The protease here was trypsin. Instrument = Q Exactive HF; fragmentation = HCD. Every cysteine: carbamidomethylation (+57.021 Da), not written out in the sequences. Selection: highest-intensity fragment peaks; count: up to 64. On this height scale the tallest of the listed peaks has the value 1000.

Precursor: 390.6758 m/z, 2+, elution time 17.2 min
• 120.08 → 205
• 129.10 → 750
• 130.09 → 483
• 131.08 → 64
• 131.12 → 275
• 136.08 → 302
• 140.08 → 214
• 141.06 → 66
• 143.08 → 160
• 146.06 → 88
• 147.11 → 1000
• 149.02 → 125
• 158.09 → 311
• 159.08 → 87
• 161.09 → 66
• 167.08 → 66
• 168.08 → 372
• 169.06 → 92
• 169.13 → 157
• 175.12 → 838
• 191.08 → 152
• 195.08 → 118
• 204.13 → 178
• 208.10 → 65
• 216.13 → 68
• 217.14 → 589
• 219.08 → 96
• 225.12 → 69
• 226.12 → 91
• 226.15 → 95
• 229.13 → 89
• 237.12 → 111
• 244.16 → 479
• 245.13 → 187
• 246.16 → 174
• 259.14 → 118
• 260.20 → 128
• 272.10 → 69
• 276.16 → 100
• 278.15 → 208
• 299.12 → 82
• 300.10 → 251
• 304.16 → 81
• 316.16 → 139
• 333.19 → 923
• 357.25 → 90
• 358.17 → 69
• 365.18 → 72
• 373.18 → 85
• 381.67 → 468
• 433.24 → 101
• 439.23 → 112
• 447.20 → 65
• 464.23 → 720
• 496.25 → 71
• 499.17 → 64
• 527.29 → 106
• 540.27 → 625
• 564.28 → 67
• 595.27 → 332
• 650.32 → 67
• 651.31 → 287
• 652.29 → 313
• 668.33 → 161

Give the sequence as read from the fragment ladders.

Precursor (2+) at m/z 390.6758: neutral mass 779.337 Da.

Reading from the C-terminal end, the y series starts at water plus a proton (19.018):
y1 175.12: +156.10 = R
y2 246.16: +71.04 = A
y3 333.19: +87.03 = S
y4 464.23: +131.04 = M
y5 595.27: +131.04 = M
y6 652.29: +57.02 = G
Mass difference, last y ion to MH+: 128.05 = Q

The matched peptide is QGMMSAR, calculated mass 779.342 Da.

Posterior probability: 99%
Annotation: 158.09 (a2), 168.08 (b2-H2O), 169.06 (b2-NH3), 175.12 (y1), 229.13 (y2-NH3), 246.16 (y2), 299.12 (b3-H2O), 300.10 (b3-NH3), 316.16 (y3-NH3), 333.19 (y3), 381.67 (parent-H2O²⁺), 447.20 (y4-NH3), 464.23 (y4), 595.27 (y5), 652.29 (y6)